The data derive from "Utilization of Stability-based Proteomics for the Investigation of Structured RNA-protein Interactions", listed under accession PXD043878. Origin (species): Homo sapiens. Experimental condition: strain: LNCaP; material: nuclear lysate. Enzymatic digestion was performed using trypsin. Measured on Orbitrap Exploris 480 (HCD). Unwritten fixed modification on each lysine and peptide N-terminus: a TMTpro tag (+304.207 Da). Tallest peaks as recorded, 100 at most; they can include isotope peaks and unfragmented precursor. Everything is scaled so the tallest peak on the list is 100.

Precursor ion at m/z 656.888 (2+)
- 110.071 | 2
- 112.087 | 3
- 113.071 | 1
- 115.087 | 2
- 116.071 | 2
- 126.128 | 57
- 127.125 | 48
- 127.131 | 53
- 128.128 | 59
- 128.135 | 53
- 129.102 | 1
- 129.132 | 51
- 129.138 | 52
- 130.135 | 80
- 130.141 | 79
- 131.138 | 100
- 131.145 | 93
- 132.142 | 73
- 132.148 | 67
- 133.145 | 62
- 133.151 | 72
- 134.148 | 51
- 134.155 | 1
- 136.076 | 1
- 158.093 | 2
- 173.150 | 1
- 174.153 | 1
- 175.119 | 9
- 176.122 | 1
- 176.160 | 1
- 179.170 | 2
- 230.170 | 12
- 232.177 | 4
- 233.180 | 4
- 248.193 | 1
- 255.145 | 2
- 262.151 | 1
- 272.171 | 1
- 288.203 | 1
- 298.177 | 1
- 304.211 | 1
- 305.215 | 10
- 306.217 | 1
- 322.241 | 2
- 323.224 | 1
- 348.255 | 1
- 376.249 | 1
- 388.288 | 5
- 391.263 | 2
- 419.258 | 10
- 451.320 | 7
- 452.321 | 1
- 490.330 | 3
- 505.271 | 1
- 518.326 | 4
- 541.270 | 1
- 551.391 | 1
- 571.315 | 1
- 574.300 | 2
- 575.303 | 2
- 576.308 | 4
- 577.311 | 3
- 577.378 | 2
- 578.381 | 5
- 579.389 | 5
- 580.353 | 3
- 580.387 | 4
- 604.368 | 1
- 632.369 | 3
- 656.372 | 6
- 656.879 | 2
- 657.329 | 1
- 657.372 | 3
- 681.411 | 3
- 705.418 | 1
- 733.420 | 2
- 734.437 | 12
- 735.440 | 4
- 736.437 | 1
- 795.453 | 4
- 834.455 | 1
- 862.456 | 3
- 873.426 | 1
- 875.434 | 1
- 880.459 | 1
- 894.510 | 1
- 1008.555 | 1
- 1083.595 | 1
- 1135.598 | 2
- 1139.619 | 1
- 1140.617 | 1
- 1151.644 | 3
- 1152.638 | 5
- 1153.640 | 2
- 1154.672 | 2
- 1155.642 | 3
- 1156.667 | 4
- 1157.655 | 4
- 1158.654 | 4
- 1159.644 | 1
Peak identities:
y1 +K 451.320
y5 795.453
b1 +N 419.258
b2 +V 518.326
b6 862.456
a1 391.263
a2 490.330
tag ion 305.215
tag reporter 126.128
tag reporter 127.125
tag reporter 127.131
tag reporter 128.128
tag reporter 128.135
tag reporter 129.132
tag reporter 129.138
tag reporter 130.135
tag reporter 130.141
tag reporter 131.138
tag reporter 131.145
tag reporter 132.142
tag reporter 132.148
tag reporter 133.145
tag reporter 133.151
tag reporter 134.148
tag reporter 134.155
tag ion isotope 306.217
y1 isotope 452.321
Leading candidate: NVSADAK, probability 0.70